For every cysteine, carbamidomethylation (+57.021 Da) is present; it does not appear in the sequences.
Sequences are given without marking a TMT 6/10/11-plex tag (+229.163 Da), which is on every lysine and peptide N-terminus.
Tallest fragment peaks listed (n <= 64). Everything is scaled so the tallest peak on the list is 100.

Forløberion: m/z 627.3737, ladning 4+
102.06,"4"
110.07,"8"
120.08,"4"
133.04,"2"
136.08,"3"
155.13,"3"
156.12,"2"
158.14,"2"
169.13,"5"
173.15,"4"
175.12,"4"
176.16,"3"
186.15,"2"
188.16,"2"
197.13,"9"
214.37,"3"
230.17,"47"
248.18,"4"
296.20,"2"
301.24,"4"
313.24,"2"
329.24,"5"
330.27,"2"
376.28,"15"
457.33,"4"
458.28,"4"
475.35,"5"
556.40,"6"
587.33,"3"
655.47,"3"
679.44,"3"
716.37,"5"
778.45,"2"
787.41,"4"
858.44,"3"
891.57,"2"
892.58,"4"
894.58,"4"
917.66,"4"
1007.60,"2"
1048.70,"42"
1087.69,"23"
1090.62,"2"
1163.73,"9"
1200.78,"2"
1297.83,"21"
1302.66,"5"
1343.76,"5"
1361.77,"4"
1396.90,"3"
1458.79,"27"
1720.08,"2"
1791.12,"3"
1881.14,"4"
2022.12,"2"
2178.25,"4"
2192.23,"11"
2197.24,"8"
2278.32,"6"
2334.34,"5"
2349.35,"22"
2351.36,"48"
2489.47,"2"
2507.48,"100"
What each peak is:
* 102.06 = imm. E
* 230.17 = intact tag
* 301.24 = a1
* 329.24 = b1
* 376.28 = y1
* 458.28 = b2
* 587.33 = b3
* 716.37 = b4
* 787.41 = b5
* 858.44 = b6
* 917.66 = y4
* 1048.70 = y5
* 1163.73 = y6
* 1343.76 = b8
* 1458.79 = b9
* 1720.08 = y9
* 1791.12 = y10
* 2178.25 = y13
Candidate peptides:
  VEEEAAQKN(+0.98)MALKK - secure
Chemical formula: C99[13C]16H196N22[15N]4O32S
Matched intensity: 34%
Organism: Homo sapiens
Stretches of unproven order: Q7-K8, A11-K13

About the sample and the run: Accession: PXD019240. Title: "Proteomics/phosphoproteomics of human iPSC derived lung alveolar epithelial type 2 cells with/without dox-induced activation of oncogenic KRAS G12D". Species: Homo sapiens. Cleaved with trypsin. Measured on Q Exactive HF-X. The peak lists were processed by MaxQuant, which moves fragments of known charge to their 1+ m/z.